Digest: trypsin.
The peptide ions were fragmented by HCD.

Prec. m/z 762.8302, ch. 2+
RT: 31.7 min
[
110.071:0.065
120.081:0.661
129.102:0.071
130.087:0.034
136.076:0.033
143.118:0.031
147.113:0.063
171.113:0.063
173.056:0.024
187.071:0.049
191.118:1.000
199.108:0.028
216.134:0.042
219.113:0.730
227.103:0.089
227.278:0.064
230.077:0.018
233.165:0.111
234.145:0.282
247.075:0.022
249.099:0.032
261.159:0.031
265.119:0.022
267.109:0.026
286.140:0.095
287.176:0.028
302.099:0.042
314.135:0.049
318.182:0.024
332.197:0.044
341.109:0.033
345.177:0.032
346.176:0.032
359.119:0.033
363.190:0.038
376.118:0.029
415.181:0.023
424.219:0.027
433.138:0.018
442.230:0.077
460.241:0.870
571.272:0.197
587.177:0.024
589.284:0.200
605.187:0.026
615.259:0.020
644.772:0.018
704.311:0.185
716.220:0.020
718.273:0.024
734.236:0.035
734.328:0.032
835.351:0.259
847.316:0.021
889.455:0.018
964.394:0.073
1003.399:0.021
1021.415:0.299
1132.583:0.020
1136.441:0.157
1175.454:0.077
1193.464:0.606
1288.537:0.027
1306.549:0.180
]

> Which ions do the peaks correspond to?
y(1) +K 147.11, y(2) +S 234.15, y(3) +E 363.19, y(4) +P 460.24, y(5) +E 589.28, y(6) +D 704.31, y(7) +M 835.35, y(8) +E 964.39, y(9) +G 1021.42, y(10) +D 1136.44, y(11) +G 1193.46, y(12) +L 1306.55, b(2) +AF 219.11, b(3) +L 332.20, y(1)-18 129.10, y(1)-17 130.09, y(2)-18 216.13, y(3)-18 345.18, y(4)-18 442.23, y(5)-18 571.27, y(9)-18 1003.40, y(11)-18 1175.45, y(12)-18 1288.54, y(12)-18(2+) 644.77, a(2) 191.12, internal LG-28 143.12, internal LG 171.11, internal GD 173.06, internal GE 187.07, internal EP-28 199.11, internal EP 227.10, internal GDG 230.08, internal FL-28 233.17, internal MD 247.08, internal FL 261.16, internal LGD 286.14, internal DGE 302.10, internal PES 314.14, internal FLG 318.18, internal GDGE 359.12, internal EMD 376.12, internal DGEM 433.14, Imm-F 120.08

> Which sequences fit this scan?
{"AFLGDGEMDEPESK": 0.99}

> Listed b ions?
b2 and b3.